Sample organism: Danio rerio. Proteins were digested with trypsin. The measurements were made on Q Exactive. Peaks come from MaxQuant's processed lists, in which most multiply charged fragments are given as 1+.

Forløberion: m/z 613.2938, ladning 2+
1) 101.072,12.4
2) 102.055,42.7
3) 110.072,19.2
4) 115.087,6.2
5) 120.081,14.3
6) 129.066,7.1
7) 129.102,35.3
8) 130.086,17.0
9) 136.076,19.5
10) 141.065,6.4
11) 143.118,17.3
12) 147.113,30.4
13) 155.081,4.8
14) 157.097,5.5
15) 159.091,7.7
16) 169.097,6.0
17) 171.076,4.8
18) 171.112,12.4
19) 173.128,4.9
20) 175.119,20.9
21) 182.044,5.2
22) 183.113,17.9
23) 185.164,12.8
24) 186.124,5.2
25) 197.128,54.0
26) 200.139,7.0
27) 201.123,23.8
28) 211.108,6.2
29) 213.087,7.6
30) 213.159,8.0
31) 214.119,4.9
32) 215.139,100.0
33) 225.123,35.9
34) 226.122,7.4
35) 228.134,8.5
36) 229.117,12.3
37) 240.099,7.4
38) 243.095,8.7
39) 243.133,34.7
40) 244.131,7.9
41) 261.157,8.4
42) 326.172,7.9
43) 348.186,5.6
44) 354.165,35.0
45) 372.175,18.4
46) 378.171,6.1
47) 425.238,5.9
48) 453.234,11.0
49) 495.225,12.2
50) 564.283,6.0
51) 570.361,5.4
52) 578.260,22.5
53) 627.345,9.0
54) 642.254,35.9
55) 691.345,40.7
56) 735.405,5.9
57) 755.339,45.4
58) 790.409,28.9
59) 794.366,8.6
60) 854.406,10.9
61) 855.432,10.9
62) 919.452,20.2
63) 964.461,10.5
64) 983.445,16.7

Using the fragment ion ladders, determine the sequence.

The precursor m/z of 613.2938 at charge 2+ translates to a neutral mass of 1224.573 Da.

y series, reading in from the C-terminus, initial value water plus a proton (19.018):
y1 147.113: +128.095 = K
y2 261.157: +114.044 = N
y3 348.186: +87.029 = S
y4 495.225: +147.039 = M(+15.99)
y5 642.254: +147.029 = M(+15.99)
y6 755.339: +113.085 = L/I
y7 854.406: +99.067 = V
y8 983.445: +129.039 = E
Between the last y ion and the whole peptide (MH+): 242.14 = tentatively E + L/I, or K + N, order unknown

With a proton (1.007) as the starting point, the b ladder from the N-terminus reads:
b2 243.133: +242.126 = tentatively E + L/I, or K + N, order unknown
b3 372.175: +129.042 = E

The steps fix <gap 242.126>EVLM(ox)M(ox)SNK, where a mass stands for residues that they leave open. Each L may be isoleucine.

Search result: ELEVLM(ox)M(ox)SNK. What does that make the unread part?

The gap of 242.126 is EL, calculated 242.127.
Calculated mass 1224.573 Da; observed 1224.573 Da.

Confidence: near certain
Peaks accounted for:
* 102.055 = a1
* 129.102 = y1-H2O
* 130.086 = y1-NH3
* 147.113 = y1
* 185.164 = internal-VL-CO
* 201.123 = internal-EV-CO
* 211.108 = internal-EV-H2O
* 213.159 = internal-VL
* 215.139 = a2
* 225.123 = b2-H2O
* 229.117 = internal-EV
* 243.133 = b2
* 244.131 = y2-NH3
* 261.157 = y2
* 348.186 = y3
* 354.165 = b3-H2O
* 372.175 = b3
* 378.171 = y6 2+
* 453.234 = b4-H2O
* 495.225 = y4
* 578.260 = y5-CH4SO
* 642.254 = y5
* 691.345 = y6-CH4SO
* 755.339 = y6
* 790.409 = y7-CH4SO
* 854.406 = y7
* 919.452 = y8-CH4SO
* 983.445 = y8